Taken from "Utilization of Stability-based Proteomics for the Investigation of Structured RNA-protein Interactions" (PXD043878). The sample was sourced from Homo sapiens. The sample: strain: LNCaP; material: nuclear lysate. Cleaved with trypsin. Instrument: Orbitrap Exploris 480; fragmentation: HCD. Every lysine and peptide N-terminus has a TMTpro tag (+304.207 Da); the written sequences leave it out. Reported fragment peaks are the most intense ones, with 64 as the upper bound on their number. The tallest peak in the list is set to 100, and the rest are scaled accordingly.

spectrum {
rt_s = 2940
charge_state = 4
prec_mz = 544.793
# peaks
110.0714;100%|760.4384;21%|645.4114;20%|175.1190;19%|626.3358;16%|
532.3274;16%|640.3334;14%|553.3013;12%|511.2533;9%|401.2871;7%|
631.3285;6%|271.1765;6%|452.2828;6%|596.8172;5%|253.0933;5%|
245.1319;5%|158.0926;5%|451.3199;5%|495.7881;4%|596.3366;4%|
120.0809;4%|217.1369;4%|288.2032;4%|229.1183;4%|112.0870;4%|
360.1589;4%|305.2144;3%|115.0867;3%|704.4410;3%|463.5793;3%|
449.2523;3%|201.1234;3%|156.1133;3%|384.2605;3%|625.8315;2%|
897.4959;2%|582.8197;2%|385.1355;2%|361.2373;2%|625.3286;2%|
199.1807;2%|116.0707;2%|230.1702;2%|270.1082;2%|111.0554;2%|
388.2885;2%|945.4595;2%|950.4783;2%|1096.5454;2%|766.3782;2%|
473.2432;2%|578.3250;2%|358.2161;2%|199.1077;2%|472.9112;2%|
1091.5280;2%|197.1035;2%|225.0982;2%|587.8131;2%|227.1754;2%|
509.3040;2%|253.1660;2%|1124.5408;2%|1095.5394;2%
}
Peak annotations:
110.0714 imm. H
112.0870 imm. R-17
120.0809 imm. F
158.0926 y1-17
175.1190 y1
197.1035 int. SH-28
199.1807 int. LL-28
201.1234 int. DL-28
217.1369 int. LM-28
225.0982 int. SH
227.1754 int. LL
229.1183 int. DL
245.1319 int. LM
253.0933 int. HD
270.1082 int. PGD
271.1765 y2-17
288.2032 y2
305.2144 tag ion
358.2161 int. LML
360.1589 int. DLM
361.2373 b3(2+)
384.2605 y3-17
385.1355 int. PGDD
401.2871 y3
449.2523 y7(2+)
452.2828 b1
472.9112 b10(3+)
473.2432 int. DLML
495.7881 b6(2+)
511.2533 b11(3+)
532.3274 y4
553.3013 b7(2+)
587.8131 b8-18(2+)
596.8172 b8(2+)
631.3285 b9-18(2+)
640.3334 b9(2+)
645.4114 y5
704.4410 b3-17
760.4384 y6
766.3782 b11(2+)
897.4959 y7
First choice: FLRPGDDSSHDLMLLR
Conf.: 99%
Other contenders: none found
Elemental formula: C89[13C]7H155N25[15N]2O28S
Monoisotopic mass: 2175.1431 Da
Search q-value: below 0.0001
Species: Homo sapiens
Measured neutral mass: 2175.143 Da
Residues the ladder does not order: L2-R3, P4-D6